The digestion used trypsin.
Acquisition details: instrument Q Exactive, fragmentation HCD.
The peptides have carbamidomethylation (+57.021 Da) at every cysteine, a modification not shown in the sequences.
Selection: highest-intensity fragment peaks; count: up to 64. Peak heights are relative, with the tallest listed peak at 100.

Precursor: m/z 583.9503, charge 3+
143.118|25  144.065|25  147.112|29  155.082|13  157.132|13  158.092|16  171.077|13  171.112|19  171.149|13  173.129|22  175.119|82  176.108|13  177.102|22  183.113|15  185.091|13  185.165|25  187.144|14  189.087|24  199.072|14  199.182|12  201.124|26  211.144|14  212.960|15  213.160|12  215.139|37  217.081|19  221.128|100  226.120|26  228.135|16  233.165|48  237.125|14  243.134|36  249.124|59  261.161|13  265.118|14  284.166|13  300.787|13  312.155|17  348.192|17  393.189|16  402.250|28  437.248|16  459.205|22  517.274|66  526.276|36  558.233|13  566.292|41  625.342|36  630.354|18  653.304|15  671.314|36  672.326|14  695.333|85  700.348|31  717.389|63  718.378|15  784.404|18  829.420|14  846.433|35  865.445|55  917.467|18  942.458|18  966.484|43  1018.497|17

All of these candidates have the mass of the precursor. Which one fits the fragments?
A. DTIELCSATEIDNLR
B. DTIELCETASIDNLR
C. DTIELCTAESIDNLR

Answer: C, DTIELCTAESIDNLR.

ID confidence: 99%
Fragment assignments: y1 = 175.119; y4 = 517.274; y6 = 717.389; y7 = 846.433; y3 = 402.250; a2 = 189.087; b4 = 459.205; b2 = 217.081; y8 = 917.467; y5 = 630.354; b3-H2O = 312.155; y9 = 1018.497; y1-NH3 = 158.092; y7-NH3 = 829.420; b2-H2O = 199.072
Likely co-fragmented peptide: M[+15.9949]ATHTLITGLEEYVR (3+), giving y3 = 437.248; b5 = 558.233; y4 = 566.292; b6 = 671.314; y5 = 695.333; b7 = 784.404; y7 = 865.445; y8 = 966.484